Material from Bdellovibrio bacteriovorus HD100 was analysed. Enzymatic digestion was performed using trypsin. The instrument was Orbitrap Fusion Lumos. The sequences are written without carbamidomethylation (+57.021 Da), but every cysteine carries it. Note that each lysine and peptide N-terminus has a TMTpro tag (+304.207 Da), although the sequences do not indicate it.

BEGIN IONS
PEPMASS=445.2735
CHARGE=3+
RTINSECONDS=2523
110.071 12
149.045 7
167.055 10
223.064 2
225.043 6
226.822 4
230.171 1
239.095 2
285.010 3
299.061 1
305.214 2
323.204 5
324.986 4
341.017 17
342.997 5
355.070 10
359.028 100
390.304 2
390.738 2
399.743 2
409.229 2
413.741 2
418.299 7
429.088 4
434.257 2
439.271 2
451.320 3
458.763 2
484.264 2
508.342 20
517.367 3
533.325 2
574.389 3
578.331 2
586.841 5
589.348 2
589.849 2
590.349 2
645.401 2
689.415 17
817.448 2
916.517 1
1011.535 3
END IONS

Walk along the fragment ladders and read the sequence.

A precursor at m/z 445.2735 with charge 3+ means a neutral mass of 1332.799 Da.

y ladder, starting at 19.018 for water plus a proton, read from the C-terminus:
y1 451.320: +432.302 = K(+304.21)
y2 508.342: +57.022 = G
y3 645.401: +137.059 = H
y5 817.448: +172.047 = a gap (could be D + G, in either order)
y6 916.517: +99.069 = V
Interval from the last y ion to the full peptide (MH+): 417.29 = L/I with the terminal +304.21

Take a proton (1.007) as the start and read the b series from the N-terminus:
b1 418.299: +417.292 = L/I with the terminal +304.21
b2 517.367: +99.068 = V
b3 574.389: +57.022 = G
b4 689.415: +115.026 = D
Remaining mass between the last b ion and MH+ - H2O: 626.38 = a stretch that the mass alone does not identify

The match is LVGDHGK (calculated mass 1332.801 Da). These steps cannot tell L from I.

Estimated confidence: 0.99
Ions assigned: 508.342 = y2, 689.415 = b4, 110.071 = Imm-H, 418.299 = b1, 323.204 = y3^2+, 451.320 = y1, 517.367 = b2, 574.389 = b3, 458.763 = y6^2+, 645.401 = y3, 305.214 = whole tag, 817.448 = y5, 439.271 = prec-18^3+, 390.304 = a1, 413.741 = b5^2+, 409.229 = y5^2+, 916.517 = y6